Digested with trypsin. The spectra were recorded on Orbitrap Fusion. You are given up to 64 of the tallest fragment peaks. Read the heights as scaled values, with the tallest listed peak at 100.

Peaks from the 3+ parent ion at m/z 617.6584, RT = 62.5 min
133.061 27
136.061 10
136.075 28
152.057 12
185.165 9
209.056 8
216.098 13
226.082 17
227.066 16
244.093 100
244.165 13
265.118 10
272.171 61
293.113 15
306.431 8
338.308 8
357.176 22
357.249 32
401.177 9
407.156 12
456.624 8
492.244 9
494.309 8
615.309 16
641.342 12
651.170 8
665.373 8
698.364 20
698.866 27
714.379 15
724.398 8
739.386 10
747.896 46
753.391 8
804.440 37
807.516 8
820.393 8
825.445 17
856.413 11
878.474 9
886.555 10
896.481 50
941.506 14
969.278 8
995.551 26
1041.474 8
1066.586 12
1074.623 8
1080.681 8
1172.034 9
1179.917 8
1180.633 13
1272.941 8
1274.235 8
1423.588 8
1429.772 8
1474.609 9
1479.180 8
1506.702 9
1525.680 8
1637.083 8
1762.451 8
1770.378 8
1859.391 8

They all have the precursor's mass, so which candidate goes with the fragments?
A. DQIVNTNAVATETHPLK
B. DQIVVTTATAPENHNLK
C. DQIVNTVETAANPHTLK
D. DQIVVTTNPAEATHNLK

A (DQIVNTNAVATETHPLK).

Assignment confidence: confident
Assignments: y(3) +PLK 357.249, y(4) +H 494.309, y(6) +ET 724.398, y(7) +T 825.445, y(8) +A 896.481, y(9) +V 995.551, y(10) +A 1066.586, y(11) +N 1180.633, y(12)(2+) +T 641.342, y(13)(2+) +N 698.364, y(14)(2+) +V 747.896, y(15)(2+) +I 804.440, b(2) +DQ 244.093, b(3) +I 357.176, b(8) 856.413, y(8)-H2O 878.474, y(14)-NH3(2+) 739.386, b(2)-H2O 226.082, b(2)-NH3 227.066, a(2) 216.098, internal NTNA 401.177, y(13)(2+)+i 698.866